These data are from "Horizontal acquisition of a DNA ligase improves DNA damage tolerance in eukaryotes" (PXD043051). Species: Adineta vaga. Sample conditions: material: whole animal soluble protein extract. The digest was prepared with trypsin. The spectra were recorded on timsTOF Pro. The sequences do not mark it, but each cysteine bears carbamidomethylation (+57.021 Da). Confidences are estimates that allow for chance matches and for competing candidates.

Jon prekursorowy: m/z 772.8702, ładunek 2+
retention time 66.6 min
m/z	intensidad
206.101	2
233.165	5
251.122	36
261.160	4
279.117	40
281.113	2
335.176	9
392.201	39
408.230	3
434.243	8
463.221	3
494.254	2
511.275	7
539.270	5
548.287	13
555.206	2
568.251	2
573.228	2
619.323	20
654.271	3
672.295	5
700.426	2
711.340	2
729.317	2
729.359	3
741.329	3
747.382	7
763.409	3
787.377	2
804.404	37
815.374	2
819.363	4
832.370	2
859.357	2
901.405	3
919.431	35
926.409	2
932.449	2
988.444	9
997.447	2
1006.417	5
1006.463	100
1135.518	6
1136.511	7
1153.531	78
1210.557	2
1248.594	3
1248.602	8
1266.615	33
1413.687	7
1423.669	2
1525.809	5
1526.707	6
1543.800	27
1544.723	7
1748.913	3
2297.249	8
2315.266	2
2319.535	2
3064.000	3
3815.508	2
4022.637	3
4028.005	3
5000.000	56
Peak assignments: y10 = 1006.463 | y11 = 1153.531 | b2 = 279.117 | b3 = 392.201 | y8 = 804.404 | a2 = 251.122 | y9 = 919.431 | y12 = 1266.615 | y6 = 619.323 | y5 = 548.287 | y3 = 335.176 | y10-H2O = 988.444 | y4 = 434.243 | y12-H2O = 1248.602 | y7 = 747.382 | y11-NH3 = 1136.511 | a4 = 511.275 | precursor = 1544.723 | y13 = 1413.687 | y11-H2O = 1135.518 | b4 = 539.270 | FL-CO internal = 233.165 | FL internal = 261.160 | FLF internal = 408.230 | b6 = 741.329 | LFSD internal = 463.221 | b11 = 1210.557 | b8 = 926.409 | y8-NH3 = 787.377 | b9 = 997.447
Suggested sequence: MFLFSDGQANVGMK 0.99
Mods: none; Elemental formula: C68H105N17O20S2; Calculated monoisotopic mass: 1543.7163 Da; Error: +6.2 ppm; Explained intensity: 75%; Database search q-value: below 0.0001; Neutral mass: 1543.726 Da; Stretches of unproven order: G12-K14